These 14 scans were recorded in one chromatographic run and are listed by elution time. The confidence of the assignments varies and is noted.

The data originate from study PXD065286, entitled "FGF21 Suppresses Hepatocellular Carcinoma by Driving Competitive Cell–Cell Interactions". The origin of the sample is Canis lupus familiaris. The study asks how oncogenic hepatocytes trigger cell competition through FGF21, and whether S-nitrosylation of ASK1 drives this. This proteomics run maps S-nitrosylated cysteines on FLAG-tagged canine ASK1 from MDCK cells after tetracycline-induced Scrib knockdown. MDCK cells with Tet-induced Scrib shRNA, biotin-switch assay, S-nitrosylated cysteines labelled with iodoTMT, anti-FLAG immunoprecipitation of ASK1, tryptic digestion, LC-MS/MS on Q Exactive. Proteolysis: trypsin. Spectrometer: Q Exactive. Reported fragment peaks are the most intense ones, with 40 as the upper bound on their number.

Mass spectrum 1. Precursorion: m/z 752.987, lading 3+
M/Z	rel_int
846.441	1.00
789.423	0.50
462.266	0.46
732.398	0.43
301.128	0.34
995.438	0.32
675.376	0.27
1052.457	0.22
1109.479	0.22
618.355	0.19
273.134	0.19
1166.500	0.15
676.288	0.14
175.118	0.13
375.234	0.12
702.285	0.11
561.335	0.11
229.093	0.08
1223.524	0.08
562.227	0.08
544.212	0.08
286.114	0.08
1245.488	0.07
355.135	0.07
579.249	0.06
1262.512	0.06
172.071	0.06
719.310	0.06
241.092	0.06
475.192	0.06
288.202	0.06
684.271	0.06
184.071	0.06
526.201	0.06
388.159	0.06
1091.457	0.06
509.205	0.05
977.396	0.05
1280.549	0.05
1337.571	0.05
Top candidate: MSHSSSSDTDINETHTNHEK (60%); alternatively none of these (40%)
Measured neutral mass: 2255.939 Da
Marked peaks: 995.438 = y8; 1109.479 = y9; 1245.488 = b12-NH3; 1262.512 = b12

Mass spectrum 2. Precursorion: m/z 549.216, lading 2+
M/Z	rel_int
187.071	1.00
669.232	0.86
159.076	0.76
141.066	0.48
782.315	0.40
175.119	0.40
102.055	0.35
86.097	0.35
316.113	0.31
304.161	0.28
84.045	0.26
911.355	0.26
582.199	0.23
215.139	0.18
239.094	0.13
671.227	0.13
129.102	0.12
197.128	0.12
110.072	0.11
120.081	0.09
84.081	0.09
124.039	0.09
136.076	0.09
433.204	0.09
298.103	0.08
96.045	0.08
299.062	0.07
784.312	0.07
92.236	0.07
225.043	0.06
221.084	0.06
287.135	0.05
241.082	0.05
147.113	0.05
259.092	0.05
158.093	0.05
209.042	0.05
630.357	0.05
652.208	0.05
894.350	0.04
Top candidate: GEELSC[+45.9877]EER (90%)
Measured neutral mass: 1096.417 Da
Marked peaks: 84.045 = imm. E-H2O; 86.097 = imm. L/I; 102.055 = imm. E; 158.093 = y1-NH3; 159.076 = a2; 175.119 = y1; 187.071 = b2; 241.082 = internal-EE-H2O; 259.092 = internal-EE; 287.135 = y2-NH3; 298.103 = b3-H2O; 304.161 = y2; 316.113 = b3; 433.204 = y3; 582.199 = y4; 652.208 = y5-NH3; 669.232 = y5; 782.315 = y6; 911.355 = y7

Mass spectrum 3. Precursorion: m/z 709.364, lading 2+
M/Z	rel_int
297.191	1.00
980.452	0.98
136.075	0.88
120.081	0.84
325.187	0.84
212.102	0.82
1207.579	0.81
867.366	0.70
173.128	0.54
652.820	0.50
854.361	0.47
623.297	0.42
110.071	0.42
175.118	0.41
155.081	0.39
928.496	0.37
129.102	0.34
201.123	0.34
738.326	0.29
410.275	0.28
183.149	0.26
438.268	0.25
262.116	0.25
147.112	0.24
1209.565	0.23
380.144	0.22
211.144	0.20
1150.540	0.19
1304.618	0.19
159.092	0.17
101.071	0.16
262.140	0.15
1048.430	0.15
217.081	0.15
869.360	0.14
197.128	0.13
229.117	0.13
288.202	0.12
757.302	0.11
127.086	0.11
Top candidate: IPGGIIEDSC[+45.9877]VLR (90%)
Measured neutral mass: 1416.713 Da
Marked peaks: 127.086 = internal-PG-CO; 155.081 = internal-PG; 175.118 = y1; 183.149 = a2; 211.144 = b2; 212.102 = internal-PGG; 288.202 = y2; 297.191 = a4; 325.187 = b4; 410.275 = a5; 438.268 = b5; 623.297 = y5; 652.820 = y12 2+; 738.326 = y6; 867.366 = y7; 980.452 = y8; 1207.579 = y11

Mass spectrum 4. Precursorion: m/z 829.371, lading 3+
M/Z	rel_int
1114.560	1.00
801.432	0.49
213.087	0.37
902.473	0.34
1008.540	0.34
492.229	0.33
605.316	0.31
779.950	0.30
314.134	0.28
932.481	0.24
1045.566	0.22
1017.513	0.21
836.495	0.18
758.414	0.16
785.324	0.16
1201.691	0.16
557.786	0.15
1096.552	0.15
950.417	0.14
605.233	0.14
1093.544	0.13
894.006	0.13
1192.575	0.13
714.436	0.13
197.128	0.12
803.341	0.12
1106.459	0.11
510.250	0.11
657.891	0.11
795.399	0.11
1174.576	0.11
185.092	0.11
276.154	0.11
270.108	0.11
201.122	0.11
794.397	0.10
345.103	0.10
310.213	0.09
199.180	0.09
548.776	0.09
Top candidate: MGFGPDPTFSSC[+45.9877]VPDTPVISEEK (90%)
Measured neutral mass: 2485.091 Da
Marked peaks: 185.092 = internal-PD-CO; 197.128 = internal-VP; 201.122 = internal-IS; 213.087 = internal-PD; 270.108 = internal-GPD; 276.154 = y2; 310.213 = internal-PVI; 314.134 = internal-DPT; 492.229 = y4; 548.776 = y10-H2O 2+; 557.786 = y10 2+; 605.233 = b6; 605.316 = y5; 785.324 = b8-H2O; 801.432 = y7; 803.341 = b8; 902.473 = y8; 950.417 = b9; 1017.513 = y9; 1096.552 = y10-H2O; 1106.459 = b11-H2O; 1114.560 = y10

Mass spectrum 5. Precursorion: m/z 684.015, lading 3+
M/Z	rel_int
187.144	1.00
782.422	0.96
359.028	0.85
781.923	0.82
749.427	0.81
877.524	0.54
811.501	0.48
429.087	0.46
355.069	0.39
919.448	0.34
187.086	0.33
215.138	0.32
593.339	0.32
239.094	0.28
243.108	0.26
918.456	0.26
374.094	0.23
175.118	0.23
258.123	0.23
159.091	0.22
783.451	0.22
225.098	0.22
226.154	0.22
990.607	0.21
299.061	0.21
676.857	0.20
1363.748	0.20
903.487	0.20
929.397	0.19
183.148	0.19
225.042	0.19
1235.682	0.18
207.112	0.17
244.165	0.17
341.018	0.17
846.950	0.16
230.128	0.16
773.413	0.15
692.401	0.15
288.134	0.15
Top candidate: TIC[+45.9877]SHVQNMIKGVTLGFR (90%)
Measured neutral mass: 2049.023 Da
Marked peaks: 175.118 = y1; 187.144 = a2; 215.138 = b2; 374.094 = internal-C[+45.9877]SH; 593.339 = y5; 692.401 = y6; 749.427 = y7; 877.524 = y8; 918.456 = y16 2+; 929.397 = b8; 990.607 = y9; 1235.682 = y11; 1363.748 = y12

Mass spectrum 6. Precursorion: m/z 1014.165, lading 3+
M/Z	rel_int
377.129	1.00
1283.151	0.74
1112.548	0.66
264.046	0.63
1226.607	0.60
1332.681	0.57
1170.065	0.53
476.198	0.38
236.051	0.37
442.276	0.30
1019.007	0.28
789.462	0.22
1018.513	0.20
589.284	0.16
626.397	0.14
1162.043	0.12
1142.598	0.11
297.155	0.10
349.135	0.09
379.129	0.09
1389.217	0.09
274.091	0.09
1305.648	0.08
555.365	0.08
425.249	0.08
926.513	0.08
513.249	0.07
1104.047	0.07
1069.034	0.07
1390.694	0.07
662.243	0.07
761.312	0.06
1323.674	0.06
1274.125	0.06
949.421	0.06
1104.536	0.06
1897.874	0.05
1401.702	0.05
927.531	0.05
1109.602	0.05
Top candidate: NC[+45.9877]IVLIDSTPYRQWYESHYALPLGR (90%)
Measured neutral mass: 3039.473 Da
Marked peaks: 236.051 = a2; 264.046 = b2; 349.135 = a3; 377.129 = b3; 425.249 = y4-NH3; 442.276 = y4; 476.198 = b4; 555.365 = y5; 589.284 = b5; 626.397 = y6; 789.462 = y7; 926.513 = y8; 1018.513 = y16 2+; 1019.007 = y16 2+ 13C; 1069.034 = y17 2+; 1104.047 = y18-NH3 2+; 1112.548 = y18 2+; 1142.598 = y10; 1170.065 = y19 2+; 1226.607 = y20 2+; 1283.151 = y21 2+; 1305.648 = y11; 1323.674 = y22-H2O 2+; 1332.681 = y22 2+; 1389.217 = y23 2+

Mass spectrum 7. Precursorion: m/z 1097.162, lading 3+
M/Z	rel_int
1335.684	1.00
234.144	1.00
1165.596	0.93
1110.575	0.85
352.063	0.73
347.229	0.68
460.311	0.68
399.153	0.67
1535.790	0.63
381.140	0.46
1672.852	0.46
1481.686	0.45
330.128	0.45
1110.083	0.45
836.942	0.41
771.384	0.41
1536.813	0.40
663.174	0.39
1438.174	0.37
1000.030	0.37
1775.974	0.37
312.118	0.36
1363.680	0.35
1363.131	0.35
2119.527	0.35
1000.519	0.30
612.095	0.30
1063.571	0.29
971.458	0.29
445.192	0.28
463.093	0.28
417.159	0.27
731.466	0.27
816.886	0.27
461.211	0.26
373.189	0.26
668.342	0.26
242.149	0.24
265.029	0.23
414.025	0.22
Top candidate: EAESC[+45.9877]DC[+45.9877]LQGFQLTHSLGGGTGSGMGTLLISK (90%)
Measured neutral mass: 3288.464 Da
Marked peaks: 234.144 = y2; 242.149 = internal-LQ; 265.029 = internal-C[+45.9877]D; 312.118 = b3-H2O; 330.128 = b3; 347.229 = y3; 352.063 = internal-SC[+45.9877]D; 399.153 = b4-H2O; 414.025 = internal-C[+45.9877]DC[+45.9877]; 417.159 = b4; 460.311 = y4; 461.211 = internal-QGFQ; 663.174 = b6-H2O; 668.342 = y15 2+; 731.466 = y7; 836.942 = y18 2+; 1063.571 = y11; 1110.083 = y23 2+; 1110.575 = y23 2+ 13C; 1165.596 = y24-NH3 2+; 1335.684 = y15; 1535.790 = y17; 1672.852 = y18

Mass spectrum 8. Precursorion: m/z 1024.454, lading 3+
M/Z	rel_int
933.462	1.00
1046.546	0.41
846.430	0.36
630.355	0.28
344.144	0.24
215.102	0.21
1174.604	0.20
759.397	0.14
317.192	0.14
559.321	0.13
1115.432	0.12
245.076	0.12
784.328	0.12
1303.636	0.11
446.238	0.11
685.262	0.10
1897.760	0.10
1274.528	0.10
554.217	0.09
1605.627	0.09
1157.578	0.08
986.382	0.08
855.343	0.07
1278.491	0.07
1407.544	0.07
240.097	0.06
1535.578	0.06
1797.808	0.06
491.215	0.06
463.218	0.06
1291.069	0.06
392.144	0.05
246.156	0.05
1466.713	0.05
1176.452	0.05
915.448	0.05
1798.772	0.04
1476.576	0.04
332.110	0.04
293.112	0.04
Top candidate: VDEFPLC[+45.9877]GHMVSDEYEQLSSEALEAAR (90%)
Measured neutral mass: 3070.340 Da
Marked peaks: 215.102 = b2; 245.076 = internal-DE; 246.156 = y2; 293.112 = internal-EY; 317.192 = y3; 332.110 = internal-SDE; 344.144 = b3; 392.144 = internal-DEF; 446.238 = y4; 463.218 = a4; 491.215 = b4; 554.217 = internal-PLC[+45.9877]GH; 559.321 = y5; 630.355 = y6; 685.262 = internal-PLC[+45.9877]GHM; 759.397 = y7; 846.430 = y8; 915.448 = y9-H2O; 933.462 = y9; 1046.546 = y10; 1157.578 = y11-NH3; 1174.604 = y11; 1274.528 = b11; 1291.069 = y23 2+; 1303.636 = y12; 1466.713 = y13; 1605.627 = b14; 1797.808 = y16

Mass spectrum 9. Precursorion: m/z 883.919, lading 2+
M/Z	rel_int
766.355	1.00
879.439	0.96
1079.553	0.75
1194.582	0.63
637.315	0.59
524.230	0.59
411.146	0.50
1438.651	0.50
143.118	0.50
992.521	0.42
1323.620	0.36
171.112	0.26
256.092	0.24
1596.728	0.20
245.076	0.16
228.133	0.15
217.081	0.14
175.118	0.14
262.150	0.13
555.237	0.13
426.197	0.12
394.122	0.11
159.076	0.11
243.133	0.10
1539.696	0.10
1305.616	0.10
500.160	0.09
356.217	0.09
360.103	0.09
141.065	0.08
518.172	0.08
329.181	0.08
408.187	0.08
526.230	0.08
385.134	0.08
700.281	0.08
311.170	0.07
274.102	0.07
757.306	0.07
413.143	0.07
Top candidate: GLGTDEDSLIEIIC[+45.9877]SR (90%)
Measured neutral mass: 1765.823 Da
Marked peaks: 141.065 = internal-GT-H2O; 143.118 = a2; 159.076 = internal-GT; 171.112 = b2; 175.118 = y1; 217.081 = internal-TD; 228.133 = b3; 243.133 = internal-IE; 245.076 = internal-DE; 256.092 = internal-GTD-H2O; 262.150 = y2; 274.102 = internal-GTD; 311.170 = b4-H2O; 329.181 = b4; 356.217 = internal-LIE; 360.103 = internal-DED; 394.122 = y3-NH3; 411.146 = y3; 426.197 = b5-H2O; 524.230 = y4; 555.237 = b6-H2O; 637.315 = y5; 766.355 = y6; 879.439 = y7; 992.521 = y8; 1079.553 = y9; 1194.582 = y10; 1305.616 = y11-H2O; 1323.620 = y11; 1438.651 = y12; 1539.696 = y13; 1596.728 = y14

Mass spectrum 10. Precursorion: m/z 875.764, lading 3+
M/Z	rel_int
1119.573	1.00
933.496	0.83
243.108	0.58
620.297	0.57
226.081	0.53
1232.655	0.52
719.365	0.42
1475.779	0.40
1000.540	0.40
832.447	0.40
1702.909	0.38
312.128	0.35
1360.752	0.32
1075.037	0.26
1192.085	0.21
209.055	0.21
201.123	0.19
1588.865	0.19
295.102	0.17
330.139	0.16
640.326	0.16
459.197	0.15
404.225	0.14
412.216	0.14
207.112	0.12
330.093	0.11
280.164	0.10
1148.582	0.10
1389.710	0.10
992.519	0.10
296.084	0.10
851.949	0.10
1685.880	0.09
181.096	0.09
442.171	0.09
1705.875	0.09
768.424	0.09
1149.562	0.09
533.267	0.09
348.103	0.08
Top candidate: NQSFC[+45.9877]PTVNLDKLWTLVSEQTR (90%)
Measured neutral mass: 2624.270 Da
Marked peaks: 201.123 = internal-TV; 226.081 = b2-NH3; 243.108 = b2; 312.128 = b3-H2O; 330.093 = internal-C[+45.9877]PT-H2O; 330.139 = b3; 348.103 = internal-C[+45.9877]PT; 404.225 = y3; 412.216 = internal-PTVN; 459.197 = b4-H2O; 533.267 = y4; 620.297 = y5; 640.326 = internal-PTVNLD; 719.365 = y6; 832.447 = y7; 851.949 = y14 2+; 933.496 = y8; 1000.540 = y17 2+; 1075.037 = y18 2+; 1119.573 = y9; 1148.582 = y19 2+; 1192.085 = y20 2+; 1232.655 = y10; 1360.752 = y11; 1475.779 = y12; 1588.865 = y13; 1685.880 = y14-NH3; 1702.909 = y14

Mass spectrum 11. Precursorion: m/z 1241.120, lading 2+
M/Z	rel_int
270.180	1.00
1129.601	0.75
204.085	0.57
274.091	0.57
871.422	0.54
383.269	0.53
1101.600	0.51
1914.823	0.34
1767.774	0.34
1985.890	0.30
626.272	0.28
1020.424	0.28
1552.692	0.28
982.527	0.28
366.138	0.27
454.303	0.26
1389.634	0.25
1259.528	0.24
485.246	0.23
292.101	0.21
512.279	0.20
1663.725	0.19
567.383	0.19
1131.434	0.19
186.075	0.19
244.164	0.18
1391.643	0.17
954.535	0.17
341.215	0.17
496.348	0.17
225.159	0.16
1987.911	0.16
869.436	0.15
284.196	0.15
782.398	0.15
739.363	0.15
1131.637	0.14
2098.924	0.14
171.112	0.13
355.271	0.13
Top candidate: GLVLIAFSQYLQQC[+45.9877]PFDEHVK (90%)
Measured neutral mass: 2480.225 Da
Marked peaks: 171.112 = b2; 270.180 = b3; 355.271 = a4; 383.269 = b4; 496.348 = b5; 512.279 = y4; 567.383 = b6; 871.422 = y7; 1020.424 = y8; 1259.528 = y10-NH3; 1389.634 = y11; 1552.692 = y12; 1663.725 = y13-NH3; 1767.774 = y14; 1914.823 = y15; 1985.890 = y16

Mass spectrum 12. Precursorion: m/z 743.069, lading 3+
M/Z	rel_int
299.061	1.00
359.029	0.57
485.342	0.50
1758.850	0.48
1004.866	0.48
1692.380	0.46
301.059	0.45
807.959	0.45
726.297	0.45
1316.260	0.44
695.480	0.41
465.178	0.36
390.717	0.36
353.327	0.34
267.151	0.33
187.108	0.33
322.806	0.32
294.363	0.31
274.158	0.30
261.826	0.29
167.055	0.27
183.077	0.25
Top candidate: VSVTFDPFC[+45.9877]YLTLPLPLKK (60%); alternatively none of these (40%)
Measured neutral mass: 2226.185 Da
Marked peaks: 187.108 = b2; 485.342 = y4; 695.480 = y6

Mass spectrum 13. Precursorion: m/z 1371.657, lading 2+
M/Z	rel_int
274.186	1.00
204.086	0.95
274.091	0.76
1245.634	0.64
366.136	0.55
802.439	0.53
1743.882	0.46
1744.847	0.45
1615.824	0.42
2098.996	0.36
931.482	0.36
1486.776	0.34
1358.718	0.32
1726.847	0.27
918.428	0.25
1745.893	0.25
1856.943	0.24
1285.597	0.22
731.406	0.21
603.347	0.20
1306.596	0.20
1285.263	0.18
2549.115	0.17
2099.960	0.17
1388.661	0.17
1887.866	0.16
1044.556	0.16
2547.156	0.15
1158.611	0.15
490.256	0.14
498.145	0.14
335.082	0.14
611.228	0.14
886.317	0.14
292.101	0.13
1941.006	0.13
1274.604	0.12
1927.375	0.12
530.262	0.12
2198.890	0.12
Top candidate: YC[+45.9877]GQLQM[+15.9949]IQEQISNLEAQITDVR (90%)
Measured neutral mass: 2741.299 Da
Marked peaks: 274.186 = y2; 335.082 = internal-C[+45.9877]GQ; 490.256 = y4; 498.145 = b4; 603.347 = y5; 611.228 = b5; 731.406 = y6; 802.439 = y7; 886.317 = b7; 931.482 = y8; 1044.556 = y9; 1158.611 = y10; 1245.634 = y11; 1358.718 = y12; 1486.776 = y13; 1615.824 = y14; 1726.847 = y15-NH3; 1743.882 = y15; 1856.943 = y16

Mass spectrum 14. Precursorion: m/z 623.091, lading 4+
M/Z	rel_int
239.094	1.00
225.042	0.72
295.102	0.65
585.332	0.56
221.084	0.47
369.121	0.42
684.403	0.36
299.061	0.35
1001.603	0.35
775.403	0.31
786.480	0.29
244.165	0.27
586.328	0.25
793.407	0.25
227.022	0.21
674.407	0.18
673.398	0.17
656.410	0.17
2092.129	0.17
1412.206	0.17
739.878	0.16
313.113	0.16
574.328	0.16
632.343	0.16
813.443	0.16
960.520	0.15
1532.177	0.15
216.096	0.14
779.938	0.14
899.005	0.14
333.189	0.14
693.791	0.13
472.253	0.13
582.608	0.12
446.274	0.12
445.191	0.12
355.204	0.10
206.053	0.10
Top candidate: SRDLLVQQASQC[+45.9877]LSKLVQIASR (90%)
Measured neutral mass: 2488.335 Da
Marked peaks: 333.189 = y3; 446.274 = y4; 472.253 = b4; 574.328 = y5; 585.332 = b5; 632.343 = y11 2+; 656.410 = a6; 673.398 = y6; 684.403 = b6; 775.403 = y14 2+; 786.480 = y7; 1001.603 = y9